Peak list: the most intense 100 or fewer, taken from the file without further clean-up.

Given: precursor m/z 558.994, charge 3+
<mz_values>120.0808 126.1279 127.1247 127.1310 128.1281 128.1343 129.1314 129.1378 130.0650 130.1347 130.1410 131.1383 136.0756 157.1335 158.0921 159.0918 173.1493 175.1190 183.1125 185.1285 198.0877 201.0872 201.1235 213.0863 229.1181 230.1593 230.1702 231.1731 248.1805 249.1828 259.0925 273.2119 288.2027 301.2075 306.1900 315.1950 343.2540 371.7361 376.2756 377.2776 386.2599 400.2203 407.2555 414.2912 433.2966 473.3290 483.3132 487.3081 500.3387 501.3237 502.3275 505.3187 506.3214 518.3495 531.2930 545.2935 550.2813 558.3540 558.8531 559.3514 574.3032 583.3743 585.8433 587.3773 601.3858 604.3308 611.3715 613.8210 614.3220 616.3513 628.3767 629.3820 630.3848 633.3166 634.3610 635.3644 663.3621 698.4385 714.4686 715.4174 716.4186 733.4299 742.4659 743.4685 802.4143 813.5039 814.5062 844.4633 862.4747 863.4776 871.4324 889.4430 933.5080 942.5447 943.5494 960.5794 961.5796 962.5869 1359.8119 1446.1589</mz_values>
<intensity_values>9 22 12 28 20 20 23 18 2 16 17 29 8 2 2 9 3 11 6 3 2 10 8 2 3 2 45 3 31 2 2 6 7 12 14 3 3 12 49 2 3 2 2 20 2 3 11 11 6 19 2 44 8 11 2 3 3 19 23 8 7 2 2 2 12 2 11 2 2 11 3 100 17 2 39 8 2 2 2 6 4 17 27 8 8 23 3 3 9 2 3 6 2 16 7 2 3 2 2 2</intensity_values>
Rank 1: [+229.1629]-ALSQLAEVEEK[+229.1629] (prob. 99%)
Chemical formula: C68[13C]8H129N15[15N]2O24
Matched intensity: 75%
Backbone bonds with an ion: 10 of 10
Measured neutral mass: 1673.960 Da
Assigned peaks: 126.1279 [reporter ion]; 127.1247 [reporter ion]; 127.1310 [reporter ion]; 128.1281 [reporter ion]; 128.1343 [reporter ion]; 129.1314 [reporter ion]; 129.1378 [reporter ion]; 130.1347 [reporter ion]; 130.1410 [reporter ion]; 131.1383 [reporter ion]; 157.1335 [LA-CO internal]; 183.1125 [LS-H2O internal]; 185.1285 [LA internal]; 201.0872 [AE internal]; 201.1235 [LS internal]; 229.1181 [EV internal]; 230.1702 [cleaved tag]; 231.1731 [cleaved tag M+1]; 259.0925 [EE internal]; 273.2119 [a1]; 301.2075 [b1]; 376.2756 [y1]; 377.2776 [y1 M+1]; 400.2203 [SQLA internal]; 414.2912 [b2]; 473.3290 [a3]; 483.3132 [b3-H2O]; 487.3081 [y2-H2O]; 501.3237 [b3]; 502.3275 [b3 M+1]; 505.3187 [y2]; 506.3214 [y2 M+1]; 601.3858 [a4]; 611.3715 [b4-H2O]; 616.3513 [y3-H2O]; 629.3820 [b4]; 630.3848 [b4 M+1]; 634.3610 [y3]; 635.3644 [y3 M+1]; 714.4686 [a5]; 715.4174 [y4-H2O]; 716.4186 [y4-H2O M+1]; 733.4299 [y4]; 742.4659 [b5]; 743.4685 [b5 M+1]; 813.5039 [b6]; 814.5062 [b6 M+1]; 844.4633 [y5-H2O]; 862.4747 [y5]; 863.4776 [y5 M+1]; 933.5080 [y6]; 942.5447 [b7]; 943.5494 [b7 M+1]

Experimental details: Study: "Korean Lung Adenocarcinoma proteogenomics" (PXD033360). Sample organism: Homo sapiens. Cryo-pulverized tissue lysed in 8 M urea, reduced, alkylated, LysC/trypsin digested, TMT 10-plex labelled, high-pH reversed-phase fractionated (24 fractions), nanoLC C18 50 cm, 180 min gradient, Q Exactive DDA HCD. Sample conditions: material: lung tissue; clinical group: never-smoker lung adenocarcinoma without EGFR or ALK alteration; extract: tryptic peptides, high-pH reversed-phase fraction, global proteome; fraction: 11. Cleavage enzyme: trypsin. The spectra come from Q Exactive, and fragmentation was by HCD.